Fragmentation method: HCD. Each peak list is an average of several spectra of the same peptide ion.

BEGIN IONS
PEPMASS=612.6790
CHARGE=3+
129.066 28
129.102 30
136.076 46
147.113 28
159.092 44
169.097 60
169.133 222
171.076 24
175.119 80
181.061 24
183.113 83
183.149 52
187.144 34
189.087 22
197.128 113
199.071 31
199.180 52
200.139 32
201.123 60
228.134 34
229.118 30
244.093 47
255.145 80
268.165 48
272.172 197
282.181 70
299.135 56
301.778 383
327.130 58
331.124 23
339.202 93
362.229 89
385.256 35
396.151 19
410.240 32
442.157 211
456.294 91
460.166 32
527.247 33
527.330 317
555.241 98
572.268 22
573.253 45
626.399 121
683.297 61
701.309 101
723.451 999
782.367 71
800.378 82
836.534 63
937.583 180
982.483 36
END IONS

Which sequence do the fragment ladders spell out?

Precursor m/z = 612.6790, charge = 3+, neutral mass = 1835.015 Da.

y series, C-terminal end first, starting from the mass of water plus a proton (19.018):
y1 175.119: +156.101 = R
y2 272.172: +97.053 = P
y3 385.256: +113.084 = L/I
y4 456.294: +71.038 = A
y5 527.330: +71.036 = A
y6 626.399: +99.069 = V
y7 723.451: +97.052 = P
y8 836.534: +113.083 = L/I
y9 937.583: +101.049 = T
Mass difference, last y ion to MH+: 898.44 = an unread stretch

b series (read from the N-terminus; start 1.007, a proton):
b? 460.166: +459.159 = an unread stretch
b? 573.253: +113.087 = L/I
b? 701.309: +128.056 = Q
b? 800.378: +99.069 = V

Given the precursor mass, the b ion at 800.378 and the y ion at 937.583 break bonds that are 99.07 apart: V

Sequence with mass gaps: [459.159 Da]LQVVTLPVAALPR. Leu and Ile weigh the same, so both are written L.

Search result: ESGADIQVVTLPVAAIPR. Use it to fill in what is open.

Gap 459.159 -> ESGAD (459.160)
The peptide's calculated mass is 1835.015 Da.

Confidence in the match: 99%
Annotation: y7 = 723.451 | y5 = 527.330 | int(PV-CO) = 169.133 | b5-H2O = 442.157 | y2 = 272.172 | y9 = 937.583 | y6 = 626.399 | int(PV) = 197.128 | b7 = 701.309 | b6-H2O = 555.241 | int(PVAA) = 339.202 | y4 = 456.294 | y7^2 = 362.229 | int(VT-H2O) = 183.113 | b8 = 800.378 | y2-NH3 = 255.145 | y1 = 175.119 | b8-H2O = 782.367 | int(AIP) = 282.181 | y8 = 836.534 | b7-H2O = 683.297 | int(VT) = 201.123 | b4-H2O = 327.130 | int(PVA) = 268.165 | int(GAD) = 244.093 | b6 = 573.253 | b10-H2O = 982.483 | y3 = 385.256 | int(QV) = 228.134 | int(QV-CO) = 200.139 | b5 = 460.166 | b2-H2O = 199.071 | int(DI) = 229.118 | int(GA) = 129.066 | int(SGAD) = 331.124 | a2 = 189.087